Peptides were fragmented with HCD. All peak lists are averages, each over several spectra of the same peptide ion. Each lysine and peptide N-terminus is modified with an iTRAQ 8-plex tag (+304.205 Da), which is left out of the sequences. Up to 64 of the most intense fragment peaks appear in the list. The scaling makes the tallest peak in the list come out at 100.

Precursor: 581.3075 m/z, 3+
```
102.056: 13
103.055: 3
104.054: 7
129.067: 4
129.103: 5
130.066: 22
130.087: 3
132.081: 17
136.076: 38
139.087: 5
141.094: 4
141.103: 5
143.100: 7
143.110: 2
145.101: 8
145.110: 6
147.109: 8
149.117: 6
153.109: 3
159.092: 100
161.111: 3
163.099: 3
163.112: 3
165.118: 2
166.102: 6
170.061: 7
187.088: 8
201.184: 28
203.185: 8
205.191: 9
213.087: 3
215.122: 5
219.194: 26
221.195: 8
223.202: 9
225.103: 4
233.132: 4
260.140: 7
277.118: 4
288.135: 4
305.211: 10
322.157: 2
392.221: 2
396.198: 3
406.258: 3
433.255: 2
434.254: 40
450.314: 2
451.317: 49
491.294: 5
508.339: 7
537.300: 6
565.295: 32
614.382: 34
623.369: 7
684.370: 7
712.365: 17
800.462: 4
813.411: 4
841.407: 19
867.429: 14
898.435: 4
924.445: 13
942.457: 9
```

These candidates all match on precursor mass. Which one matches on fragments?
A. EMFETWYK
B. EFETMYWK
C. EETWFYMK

EMFETWYK, candidate A.

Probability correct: 99%
Marked peaks:
102.056: Imm-E
104.054: Imm-M
136.076: Imm-Y
159.092: Imm-W
260.140: internal-TW-CO
277.118: internal-FE
288.135: internal-TW
305.211: cleaved tag
392.221: y3-NH3++
406.258: a1
434.254: b1
451.317: y1
537.300: a2
565.295: b2
614.382: y2
684.370: a3
712.365: b3
800.462: y3
813.411: a4
841.407: b4
924.445: b5-H2O
942.457: b5